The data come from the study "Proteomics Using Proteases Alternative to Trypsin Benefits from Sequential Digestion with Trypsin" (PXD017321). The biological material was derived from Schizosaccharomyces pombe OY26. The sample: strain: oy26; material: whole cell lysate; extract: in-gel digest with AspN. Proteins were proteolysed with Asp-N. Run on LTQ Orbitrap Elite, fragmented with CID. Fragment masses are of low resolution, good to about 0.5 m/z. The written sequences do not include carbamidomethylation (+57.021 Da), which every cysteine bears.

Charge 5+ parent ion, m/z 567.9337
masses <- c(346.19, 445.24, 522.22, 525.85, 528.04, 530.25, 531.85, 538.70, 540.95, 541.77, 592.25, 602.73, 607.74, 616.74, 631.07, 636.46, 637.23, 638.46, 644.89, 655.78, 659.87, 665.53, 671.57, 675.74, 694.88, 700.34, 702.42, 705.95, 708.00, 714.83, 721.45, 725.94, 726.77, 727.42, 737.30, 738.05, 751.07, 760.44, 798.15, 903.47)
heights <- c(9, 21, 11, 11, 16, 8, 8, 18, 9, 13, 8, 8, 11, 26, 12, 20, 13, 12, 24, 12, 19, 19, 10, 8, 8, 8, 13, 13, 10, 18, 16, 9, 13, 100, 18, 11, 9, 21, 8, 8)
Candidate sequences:
#1 M(+15.99)LIPKENRKAIHQALFSQGVLVAKK (90%)
Modifications: oxidation on M1
Molecular formula: C128H219N37O33S
Error: +0.2 ppm
Share of listed intensity explained: 28%
Cleavages seen: 4 of 24
Species: Schizosaccharomyces pombe
Neutral mass: 2834.632 Da
Residues the ladder does not order: M1-H12, A14-G19, V20-L21, V22-K25
Fragment annotation: y4 at 445.24, y12(2+) at 631.07, y13(2+) at 694.88, b19(3+) at 727.42, y3 or a3 at 346.19, b17(3+) or y18(3+) at 665.53